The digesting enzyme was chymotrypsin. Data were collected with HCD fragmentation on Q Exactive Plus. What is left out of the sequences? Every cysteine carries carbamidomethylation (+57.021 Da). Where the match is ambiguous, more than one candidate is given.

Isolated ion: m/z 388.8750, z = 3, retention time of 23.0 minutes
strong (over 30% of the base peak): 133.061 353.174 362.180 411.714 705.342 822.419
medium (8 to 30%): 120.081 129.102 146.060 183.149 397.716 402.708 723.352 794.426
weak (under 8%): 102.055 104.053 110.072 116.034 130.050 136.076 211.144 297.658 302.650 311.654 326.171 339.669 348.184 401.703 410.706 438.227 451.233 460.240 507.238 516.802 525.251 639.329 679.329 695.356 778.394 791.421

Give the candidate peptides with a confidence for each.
{"HRSGSPTVPIN": 0.99}

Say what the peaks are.
133.061 (y1) | 525.251 (b5) | 311.654 (b6++) | 723.352 (b7) | 362.180 (b7++) | 822.419 (b8) | 411.714 (b8++) | 460.240 (b9++) | 116.034 (y1-NH3) | 326.171 (y3-NH3) | 507.238 (b5-H2O) | 302.650 (b6-H2O++) | 705.342 (b7-H2O) | 353.174 (b7-H2O++) | 402.708 (b8-H2O++) | 451.233 (b9-H2O++) | 695.356 (a7) | 794.426 (a8) | 183.149 (internal PI-CO) | 211.144 (internal PI) | 110.072 (Imm-H)

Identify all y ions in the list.
y1.

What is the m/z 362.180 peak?
m/z 362.180 is b7++: the first 7 residues (HRSGSPT), charge 2+.

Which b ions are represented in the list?
b5, b6, b7, b8 and b9.

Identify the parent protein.
Isoform Delta 12 of Calcium/calmodulin-dependent protein kinase type II subunit delta (CAMK2D, Q13557-12), residues 468 to 478.